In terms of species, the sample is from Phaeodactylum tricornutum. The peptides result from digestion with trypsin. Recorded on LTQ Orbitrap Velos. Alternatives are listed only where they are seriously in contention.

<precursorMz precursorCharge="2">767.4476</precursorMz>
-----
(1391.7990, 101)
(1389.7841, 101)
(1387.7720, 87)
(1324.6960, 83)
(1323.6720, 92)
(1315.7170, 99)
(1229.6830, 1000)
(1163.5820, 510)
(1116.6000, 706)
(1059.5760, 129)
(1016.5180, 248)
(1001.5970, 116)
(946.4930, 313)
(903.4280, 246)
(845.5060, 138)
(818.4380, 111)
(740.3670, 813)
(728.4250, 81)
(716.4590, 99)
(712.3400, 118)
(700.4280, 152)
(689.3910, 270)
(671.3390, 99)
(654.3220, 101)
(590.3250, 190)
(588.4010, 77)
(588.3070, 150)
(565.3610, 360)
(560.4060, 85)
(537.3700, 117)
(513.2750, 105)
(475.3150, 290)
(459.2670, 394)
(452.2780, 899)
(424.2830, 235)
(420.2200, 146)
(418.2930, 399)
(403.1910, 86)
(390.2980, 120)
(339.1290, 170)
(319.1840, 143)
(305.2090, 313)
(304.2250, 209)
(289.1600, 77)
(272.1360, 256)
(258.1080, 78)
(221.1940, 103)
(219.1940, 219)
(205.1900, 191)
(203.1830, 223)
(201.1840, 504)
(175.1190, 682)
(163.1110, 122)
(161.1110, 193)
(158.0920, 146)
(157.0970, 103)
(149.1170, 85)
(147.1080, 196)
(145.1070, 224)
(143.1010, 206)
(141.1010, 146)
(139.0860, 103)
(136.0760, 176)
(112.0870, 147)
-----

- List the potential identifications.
  - (+304.21)-LGLGAEVGISTGR (prob. 0.99)

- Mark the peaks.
  175.1190 (y1) | 420.2200 (y4) | 590.3250 (y6) | 689.3910 (y7) | 818.4380 (y8) | 946.4930 (y10) | 1059.5760 (y11) | 1116.6000 (y12) | 418.2930 (b1) | 475.3150 (b2) | 588.4010 (b3) | 716.4590 (b5) | 845.5060 (b6) | 1001.5970 (b8) | 158.0920 (y1-17) | 403.1910 (y4-17) | 390.2980 (a1) | 560.4060 (a3) | 258.1080 (int. GAE) | 112.0870 (imm(R-17))

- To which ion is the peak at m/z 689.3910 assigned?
  m/z 689.3910 is assigned as y7, that is, the last 7 residues (VGISTGR), charge 1+.

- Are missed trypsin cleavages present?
  The peptide contains none.

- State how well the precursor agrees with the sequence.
  A theoretical m/z of 767.4487 puts the error at -1.5 ppm.